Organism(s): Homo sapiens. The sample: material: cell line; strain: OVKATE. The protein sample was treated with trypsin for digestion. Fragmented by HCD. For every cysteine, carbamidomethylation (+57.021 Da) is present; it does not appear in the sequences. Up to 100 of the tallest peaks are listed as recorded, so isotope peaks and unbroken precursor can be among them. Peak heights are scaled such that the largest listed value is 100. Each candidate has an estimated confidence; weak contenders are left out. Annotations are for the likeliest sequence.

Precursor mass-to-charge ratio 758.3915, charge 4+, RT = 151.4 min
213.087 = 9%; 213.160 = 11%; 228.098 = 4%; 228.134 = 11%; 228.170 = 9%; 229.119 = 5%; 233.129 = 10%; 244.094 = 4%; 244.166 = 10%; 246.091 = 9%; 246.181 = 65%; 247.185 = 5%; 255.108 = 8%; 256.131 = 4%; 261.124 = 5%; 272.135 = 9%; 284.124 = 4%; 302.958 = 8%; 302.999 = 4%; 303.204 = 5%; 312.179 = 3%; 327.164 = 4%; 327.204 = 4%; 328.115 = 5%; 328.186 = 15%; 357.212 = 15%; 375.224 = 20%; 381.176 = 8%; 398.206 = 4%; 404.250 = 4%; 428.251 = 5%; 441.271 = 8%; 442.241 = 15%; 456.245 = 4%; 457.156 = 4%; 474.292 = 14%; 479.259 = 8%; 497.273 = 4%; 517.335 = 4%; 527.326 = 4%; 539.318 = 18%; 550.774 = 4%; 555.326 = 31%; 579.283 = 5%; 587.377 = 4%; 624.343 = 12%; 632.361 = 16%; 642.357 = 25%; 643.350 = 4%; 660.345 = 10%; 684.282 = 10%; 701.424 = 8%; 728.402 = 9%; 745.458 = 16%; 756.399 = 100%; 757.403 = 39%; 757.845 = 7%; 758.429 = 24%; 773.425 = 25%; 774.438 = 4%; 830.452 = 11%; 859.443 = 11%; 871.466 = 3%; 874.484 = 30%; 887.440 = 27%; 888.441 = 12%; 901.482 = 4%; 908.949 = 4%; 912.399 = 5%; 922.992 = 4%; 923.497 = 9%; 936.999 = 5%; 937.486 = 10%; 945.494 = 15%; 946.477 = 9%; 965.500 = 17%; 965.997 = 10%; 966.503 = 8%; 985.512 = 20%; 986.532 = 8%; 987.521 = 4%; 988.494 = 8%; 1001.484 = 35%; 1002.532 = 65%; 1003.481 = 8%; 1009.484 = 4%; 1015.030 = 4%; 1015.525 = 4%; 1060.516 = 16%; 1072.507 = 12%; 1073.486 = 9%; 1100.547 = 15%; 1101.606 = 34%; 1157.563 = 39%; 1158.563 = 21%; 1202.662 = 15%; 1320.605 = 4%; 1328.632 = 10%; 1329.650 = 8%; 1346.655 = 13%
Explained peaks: y2 246.181, y3 375.224, y4 474.292, y5 587.377, y6 701.424, y7 830.452, y8 945.494, y9 1060.516, y10 1157.563, y10²⁺ 579.283, y15²⁺ 908.949, y16²⁺ 965.500, y17²⁺ 1015.030, b2 272.135, b4 442.241, b5 555.326, b6 642.357, b7 756.399, b8 887.440, b9 1001.484, b10 1100.547, b10²⁺ 550.774, b16²⁺ 936.999, b17²⁺ 985.512, y2-H2O 228.170, y3-H2O 357.212, b2-NH3 255.108, b6-H2O 624.343, a5 527.326, a7 728.402, a8 859.443, int(PD) 213.087, int(VI) 213.160, int(NL) 228.134, int(ID) 229.119, int(PY-CO) 233.129, int(EN) 244.094, int(NM) 246.091, int(PY) 261.124, int(NVI) 327.204, int(PDD) 328.115, int(VID) 328.186, int(LVEV) 441.271, int(ENLV) 456.245, int(PDDE) 457.156, int(PDDENL) 684.282, y2+i 247.185, b7+i 757.403, b8+i 888.441, y16²⁺+i 965.997, y16²⁺+2i 966.503, y17²⁺+i 1015.525, y10+i 1158.563
Best match: DRVALSNMNVIDRKPYPDDENLVEVK selected as M+1 [probable, 90%]
PTMs: none
Elemental formula: C130H213N37O44S
Theoretical neutral mass: 3028.5288 Da
Share of listed intensity explained: 62%
Measured neutral mass: 3029.537 Da (M+1 peak)
Order not shown by the fragments: D1-R2, V3-A4, D12-Y16, V25-K26